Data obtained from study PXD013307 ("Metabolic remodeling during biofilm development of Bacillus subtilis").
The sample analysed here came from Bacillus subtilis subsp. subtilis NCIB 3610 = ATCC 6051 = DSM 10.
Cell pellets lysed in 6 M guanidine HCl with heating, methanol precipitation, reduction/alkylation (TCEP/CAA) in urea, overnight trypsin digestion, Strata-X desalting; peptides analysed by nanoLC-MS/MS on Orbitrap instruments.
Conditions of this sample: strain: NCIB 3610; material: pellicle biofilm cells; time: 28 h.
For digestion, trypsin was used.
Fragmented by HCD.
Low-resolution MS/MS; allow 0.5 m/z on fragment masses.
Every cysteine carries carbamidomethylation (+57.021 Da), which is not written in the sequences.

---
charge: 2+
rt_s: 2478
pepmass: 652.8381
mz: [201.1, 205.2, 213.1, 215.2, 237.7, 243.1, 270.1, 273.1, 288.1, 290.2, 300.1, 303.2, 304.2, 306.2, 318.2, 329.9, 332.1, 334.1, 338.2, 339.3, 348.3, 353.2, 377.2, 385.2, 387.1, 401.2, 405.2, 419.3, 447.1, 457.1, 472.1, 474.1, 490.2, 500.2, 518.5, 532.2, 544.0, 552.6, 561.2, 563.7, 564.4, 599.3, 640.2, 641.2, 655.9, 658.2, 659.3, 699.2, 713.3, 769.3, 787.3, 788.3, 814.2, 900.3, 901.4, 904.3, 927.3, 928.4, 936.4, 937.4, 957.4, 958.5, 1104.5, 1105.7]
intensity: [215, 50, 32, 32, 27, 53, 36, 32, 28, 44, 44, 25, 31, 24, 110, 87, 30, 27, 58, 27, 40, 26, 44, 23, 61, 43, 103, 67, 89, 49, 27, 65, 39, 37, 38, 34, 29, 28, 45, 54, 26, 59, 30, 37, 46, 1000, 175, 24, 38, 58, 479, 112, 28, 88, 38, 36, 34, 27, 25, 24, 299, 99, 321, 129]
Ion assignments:
* 306.2 = y2 +MR
* 474.1 = y4 +PA
* 561.2 = y5 +S
* 658.2 = y6 +P
* 787.3 = y7 +E
* 900.3 = y8 +I
* 957.4 = y9 +G
* 1104.5 = y10 +F
* 201.1 = b2 +TV
* 405.2 = b4 +FG
* 928.4 = b9
* 288.1 = y2-H2O
* 457.1 = y4-NH3
* 640.2 = y6-H2O
* 641.2 = y6-NH3
* 769.3 = y7-H2O
* 387.1 = b4-H2O
* 500.2 = b5-H2O
* 490.2 = a5
* 329.9 = y6++ or b3-H2O
* 659.3 = y6 13C
* 788.3 = y7 13C
* 901.4 = y8 13C
* 958.5 = y9 13C
* 1105.7 = y10 13C
Peptide call: TVFGIEPSPAMR, probability 99%
Mods: none | Error: +1.7 ppm | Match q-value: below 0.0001 | Neutral mass: 1303.662 Da | Order not shown by the fragments: T1-V2, M11-R12